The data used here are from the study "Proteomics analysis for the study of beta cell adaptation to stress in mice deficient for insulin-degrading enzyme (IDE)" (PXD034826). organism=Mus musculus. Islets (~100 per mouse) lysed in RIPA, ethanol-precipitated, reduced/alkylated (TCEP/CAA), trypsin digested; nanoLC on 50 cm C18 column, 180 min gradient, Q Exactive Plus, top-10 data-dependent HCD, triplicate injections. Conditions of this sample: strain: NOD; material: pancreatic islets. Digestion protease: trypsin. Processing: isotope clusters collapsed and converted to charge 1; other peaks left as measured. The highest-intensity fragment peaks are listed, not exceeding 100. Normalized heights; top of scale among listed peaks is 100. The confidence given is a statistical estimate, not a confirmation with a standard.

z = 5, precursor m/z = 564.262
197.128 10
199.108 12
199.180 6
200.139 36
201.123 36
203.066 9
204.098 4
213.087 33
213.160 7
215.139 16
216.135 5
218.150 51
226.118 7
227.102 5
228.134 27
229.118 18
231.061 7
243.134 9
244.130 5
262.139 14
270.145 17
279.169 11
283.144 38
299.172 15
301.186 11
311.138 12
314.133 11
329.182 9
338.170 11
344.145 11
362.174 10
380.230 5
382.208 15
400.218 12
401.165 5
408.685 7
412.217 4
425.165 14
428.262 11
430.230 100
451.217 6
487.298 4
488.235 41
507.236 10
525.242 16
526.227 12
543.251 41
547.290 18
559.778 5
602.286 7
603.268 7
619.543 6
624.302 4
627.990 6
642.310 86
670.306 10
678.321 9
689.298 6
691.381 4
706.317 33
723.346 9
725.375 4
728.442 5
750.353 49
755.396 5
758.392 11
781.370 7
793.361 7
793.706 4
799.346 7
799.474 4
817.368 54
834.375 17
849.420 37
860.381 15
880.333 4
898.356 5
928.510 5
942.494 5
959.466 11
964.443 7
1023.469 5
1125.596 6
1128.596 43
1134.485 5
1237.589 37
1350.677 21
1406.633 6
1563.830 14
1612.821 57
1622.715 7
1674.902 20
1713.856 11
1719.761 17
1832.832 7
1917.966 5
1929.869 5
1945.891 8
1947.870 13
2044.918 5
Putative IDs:
- IDDPTDSKPEDWD[Carbamidomethyl]KPEHIPDPDAK - doubtful
- IDDPTDSKPED[Carbamidomethyl]WDKPEHIPDPDAK - doubtful
- IDDPTDSKPEDWDK[Carbamidomethyl]PEHIPDPDAK - doubtful
- IDDPTDSKPE[Carbamidomethyl]DWDKPEHIPDPDAK - doubtful
The peaks do not settle the modification site.
Precursor neutral mass: 2816.274 Da
Assigned peaks (best match): 200.139 (y2-H2O), 201.123 (a2), 218.150 (y2), 229.118 (b2), 314.133 (int(DPT)), 344.145 (b3), 401.165 (int(PTDS)), 412.217 (y4-H2O), 425.165 (int(PDPD)), 430.230 (y4), 559.778 (y10²⁺), 624.302 (y6-H2O), 642.310 (y6), 755.396 (y7), 964.443 (y16-H2O²⁺), 1945.891 (y16)